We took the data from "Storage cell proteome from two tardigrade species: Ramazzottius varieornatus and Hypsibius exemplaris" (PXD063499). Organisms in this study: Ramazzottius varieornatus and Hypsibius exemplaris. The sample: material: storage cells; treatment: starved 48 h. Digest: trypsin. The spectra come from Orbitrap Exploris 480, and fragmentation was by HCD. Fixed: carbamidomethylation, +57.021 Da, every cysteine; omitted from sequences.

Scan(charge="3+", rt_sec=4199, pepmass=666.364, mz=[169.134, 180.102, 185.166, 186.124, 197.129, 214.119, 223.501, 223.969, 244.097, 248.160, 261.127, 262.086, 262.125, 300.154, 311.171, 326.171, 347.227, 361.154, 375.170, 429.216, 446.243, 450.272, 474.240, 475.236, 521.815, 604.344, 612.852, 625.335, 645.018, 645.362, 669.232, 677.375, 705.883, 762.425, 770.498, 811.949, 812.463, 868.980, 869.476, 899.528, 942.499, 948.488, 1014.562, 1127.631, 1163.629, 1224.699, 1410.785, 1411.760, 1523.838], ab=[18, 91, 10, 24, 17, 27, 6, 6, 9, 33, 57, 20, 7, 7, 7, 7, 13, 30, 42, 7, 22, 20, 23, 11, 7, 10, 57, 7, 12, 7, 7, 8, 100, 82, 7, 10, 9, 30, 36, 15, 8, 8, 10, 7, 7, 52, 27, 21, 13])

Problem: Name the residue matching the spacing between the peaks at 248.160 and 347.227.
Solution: Observed 99.067, residue mass 99.068, matched to valine (V).

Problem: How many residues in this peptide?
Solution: 18 amino acid residues.

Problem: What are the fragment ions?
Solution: int. NV-CO = 186.124, b2-CH4SO = 197.129, int. NV = 214.119, y2 = 248.160, b2 = 261.127, int. M[+15.9949]N = 262.086, int. IGE = 300.154, b3-CH4SO = 311.171, int. PID = 326.171, y3 = 347.227, int. M[+15.9949]NV = 361.154, b3 = 375.170, a4 = 446.243, y8++ = 450.272, b4 = 474.240, y11-NH3++ = 604.344, y11++ = 612.852, y12++ = 677.375, y13++ = 705.883, y14++ = 762.425, y7 = 770.498, y15++ = 811.949, y16++ = 868.980, y16++ 13C = 869.476, y8 = 899.528, y17++ = 942.499, y9 = 1014.562, y10 = 1127.631, y11 = 1224.699, y13 = 1410.785, y14 = 1523.838

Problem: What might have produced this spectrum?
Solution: IM[+15.9949]NVIGEPIDERGPIVTK (prob. 99%)